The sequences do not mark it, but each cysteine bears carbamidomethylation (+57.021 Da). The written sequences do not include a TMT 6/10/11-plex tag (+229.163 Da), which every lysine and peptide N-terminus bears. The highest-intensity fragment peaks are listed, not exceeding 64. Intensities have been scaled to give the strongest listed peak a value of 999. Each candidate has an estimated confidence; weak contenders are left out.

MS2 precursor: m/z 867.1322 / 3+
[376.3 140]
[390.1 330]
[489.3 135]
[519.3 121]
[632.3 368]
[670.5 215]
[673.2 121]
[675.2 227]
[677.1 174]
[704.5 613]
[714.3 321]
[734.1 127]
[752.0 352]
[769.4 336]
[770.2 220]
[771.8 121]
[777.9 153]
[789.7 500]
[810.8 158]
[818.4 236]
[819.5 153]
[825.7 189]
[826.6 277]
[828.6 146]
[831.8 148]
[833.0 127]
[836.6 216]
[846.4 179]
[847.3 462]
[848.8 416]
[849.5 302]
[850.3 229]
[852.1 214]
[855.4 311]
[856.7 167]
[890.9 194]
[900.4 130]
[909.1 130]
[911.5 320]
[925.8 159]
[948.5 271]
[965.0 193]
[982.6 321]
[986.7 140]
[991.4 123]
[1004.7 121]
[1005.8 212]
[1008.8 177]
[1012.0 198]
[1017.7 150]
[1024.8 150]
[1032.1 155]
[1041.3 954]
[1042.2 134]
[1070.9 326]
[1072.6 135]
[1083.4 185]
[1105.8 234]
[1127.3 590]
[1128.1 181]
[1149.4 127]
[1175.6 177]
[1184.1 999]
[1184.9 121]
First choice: IDALQLEYSYLLTSQLESQR
Probability: 0.90
Alternatives: none in contention
Formula: C113[13C]4H188N27[15N]O38 | Theoretical neutral mass: 2598.3744 Da | Error: +0.1 ppm | Share of listed intensity explained: 24% | Backbone bonds with an ion: 7 of 19 | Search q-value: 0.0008 | From protein: BRCA1-associated protein (BRAP, Q7Z569) | Protein positions: 401-420 | Species: Homo sapiens | Neutral mass: 2598.375 Da | Residues the ladder does not order: I1-Y8, S9-L12, S14-Q15, Q19-R20
Fragment ions: y3 390.1 | y4 519.3 | y5 632.3 | y7 847.3 | y8 948.5 | b8 1175.6 | b12 2+ 826.6 | b16 2+ 1041.3 | b17 2+ 1105.8 | b18 2+ 1149.4 | b14-H2O 2+ 911.5 | b16-H2O 2+ 1032.1

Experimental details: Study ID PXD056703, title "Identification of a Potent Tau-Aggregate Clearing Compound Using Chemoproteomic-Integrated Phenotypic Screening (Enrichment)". The sample is from Homo sapiens. For digestion, trypsin was used. For these measurements the instrument was Orbitrap Fusion Lumos and fragmentation was done by CID. Fragments were measured at unit resolution, so match them within 0.5 m/z.